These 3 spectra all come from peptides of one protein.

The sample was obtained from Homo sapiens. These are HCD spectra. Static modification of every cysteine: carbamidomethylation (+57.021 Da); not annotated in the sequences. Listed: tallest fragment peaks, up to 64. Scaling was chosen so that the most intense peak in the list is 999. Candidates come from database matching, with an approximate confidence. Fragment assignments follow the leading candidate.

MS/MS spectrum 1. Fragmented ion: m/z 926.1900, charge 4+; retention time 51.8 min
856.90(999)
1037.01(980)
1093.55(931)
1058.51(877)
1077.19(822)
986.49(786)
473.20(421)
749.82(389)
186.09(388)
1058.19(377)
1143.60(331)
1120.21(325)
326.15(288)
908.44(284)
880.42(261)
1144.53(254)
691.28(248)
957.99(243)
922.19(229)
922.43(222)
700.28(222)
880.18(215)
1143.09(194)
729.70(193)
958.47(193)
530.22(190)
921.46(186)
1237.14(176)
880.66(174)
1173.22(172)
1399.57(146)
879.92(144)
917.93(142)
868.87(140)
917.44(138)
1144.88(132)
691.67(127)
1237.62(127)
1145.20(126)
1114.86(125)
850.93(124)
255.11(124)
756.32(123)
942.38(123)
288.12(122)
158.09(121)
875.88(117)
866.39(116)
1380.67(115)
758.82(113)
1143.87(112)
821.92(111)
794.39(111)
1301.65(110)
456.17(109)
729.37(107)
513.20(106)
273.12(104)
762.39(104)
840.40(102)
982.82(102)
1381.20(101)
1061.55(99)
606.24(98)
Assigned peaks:
m/z 840.40: y7+
m/z 794.39: y13++
m/z 850.93: y14++
m/z 908.44: y15++
m/z 957.99: y16++
m/z 986.49: y17++
m/z 1037.01: y18++
m/z 691.67: y18+++
m/z 1093.55: y19++
m/z 729.37: y19+++
m/z 1143.09: y20++
m/z 762.39: y20+++
m/z 1237.14: y22++
m/z 1301.65: y23++
m/z 1380.67: y25++
m/z 982.82: y27+++
m/z 1058.19: y29+++
m/z 1077.19: y30+++
m/z 1120.21: y31+++
m/z 1143.87: y32+++
m/z 879.92: y33++++
m/z 186.09: b2+
m/z 273.12: b3+
m/z 473.20: b5+
m/z 530.22: b6+
m/z 756.32: b8+
m/z 942.38: b10+
m/z 1061.55: y19-CH4SO++
m/z 255.11: b3-H2O+
m/z 326.15: b4-H2O+
m/z 456.17: b5-NH3+
m/z 513.20: b6-NH3+
m/z 1399.57: b15-H2O+
m/z 158.09: a2+
m/z 288.12: internal-SAE
m/z 729.70: y19+++ isotope
m/z 880.18: y33++++ isotope
m/z 1143.60: y20++ isotope
Hits: {"NASAEGPEGEGTESTVITGVDIVM(+15.99)NHHLQETSFTK": "confident"}

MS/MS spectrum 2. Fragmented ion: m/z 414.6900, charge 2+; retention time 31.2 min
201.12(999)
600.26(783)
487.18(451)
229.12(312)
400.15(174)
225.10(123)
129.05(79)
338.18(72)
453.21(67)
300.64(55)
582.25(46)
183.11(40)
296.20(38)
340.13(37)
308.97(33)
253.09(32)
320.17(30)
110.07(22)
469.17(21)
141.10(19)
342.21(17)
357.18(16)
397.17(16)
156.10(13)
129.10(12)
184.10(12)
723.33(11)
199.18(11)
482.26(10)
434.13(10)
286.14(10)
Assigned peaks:
m/z 400.15: y3+
m/z 487.18: y4+
m/z 600.26: y5+
m/z 300.64: y5++
m/z 357.18: y6++
m/z 229.12: b2+
m/z 342.21: b3+
m/z 469.17: y4-H2O+
m/z 582.25: y5-H2O+
m/z 201.12: a2+
m/z 225.10: internal-SH
m/z 253.09: internal-HD
m/z 320.17: internal-ISH-H2O
m/z 338.18: internal-ISH
m/z 340.13: internal-SHD
m/z 453.21: internal-ISHD
m/z 110.07: imm(H)
Hits: {"DLISHDE": "probable"}

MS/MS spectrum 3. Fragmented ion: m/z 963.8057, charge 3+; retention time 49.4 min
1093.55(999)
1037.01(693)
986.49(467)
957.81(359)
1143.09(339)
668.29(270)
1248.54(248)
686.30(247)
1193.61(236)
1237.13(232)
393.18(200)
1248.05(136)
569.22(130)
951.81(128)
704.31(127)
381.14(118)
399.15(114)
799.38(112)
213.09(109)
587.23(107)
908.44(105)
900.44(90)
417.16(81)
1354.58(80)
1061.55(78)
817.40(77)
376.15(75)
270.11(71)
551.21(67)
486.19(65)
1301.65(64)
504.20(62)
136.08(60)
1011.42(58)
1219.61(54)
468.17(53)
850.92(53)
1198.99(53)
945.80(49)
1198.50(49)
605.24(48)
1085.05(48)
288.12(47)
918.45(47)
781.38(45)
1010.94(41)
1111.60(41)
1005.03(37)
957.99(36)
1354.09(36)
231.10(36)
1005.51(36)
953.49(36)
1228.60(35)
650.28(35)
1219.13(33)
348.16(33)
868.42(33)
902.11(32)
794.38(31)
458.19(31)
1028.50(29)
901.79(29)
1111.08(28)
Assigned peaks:
m/z 953.49: y8+
m/z 794.38: y13++
m/z 850.92: y14++
m/z 908.44: y15++
m/z 957.99: y16++
m/z 986.49: y17++
m/z 1037.01: y18++
m/z 1093.55: y19++
m/z 1143.09: y20++
m/z 1193.61: y21++
m/z 1237.13: y22++
m/z 1301.65: y23++
m/z 901.79: y24+++
m/z 288.12: b3+
m/z 417.16: b4+
m/z 504.20: b5+
m/z 605.24: b6+
m/z 704.31: b7+
m/z 817.40: b8+
m/z 918.45: b9+
m/z 900.44: b17++
m/z 1028.50: y18-NH3++
m/z 1061.55: y19-CH4SO++
m/z 1085.05: y19-NH3++
m/z 1111.08: y20-CH4SO++
m/z 1228.60: y22-NH3++
m/z 270.11: b3-H2O+
m/z 399.15: b4-H2O+
m/z 486.19: b5-H2O+
m/z 587.23: b6-H2O+
m/z 686.30: b7-H2O+
m/z 799.38: b8-H2O+
m/z 957.81: parent-H2O+++
m/z 213.09: internal-TE-H2O
m/z 231.10: internal-TE
Hits: {"EGTESTVITGVDIVM(+15.99)NHHLQETSFTK": "confident"}

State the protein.
Translationally-controlled tumor protein (TPT1, P13693).

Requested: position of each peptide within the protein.
DLISHDE (6-12), NASAEGPEGEGTESTVITGVDIVMNHHLQETSFTK (51-85), EGTESTVITGVDIVMNHHLQETSFTK (60-85).

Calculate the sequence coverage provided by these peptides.
42 of the 172 residues, or 24%.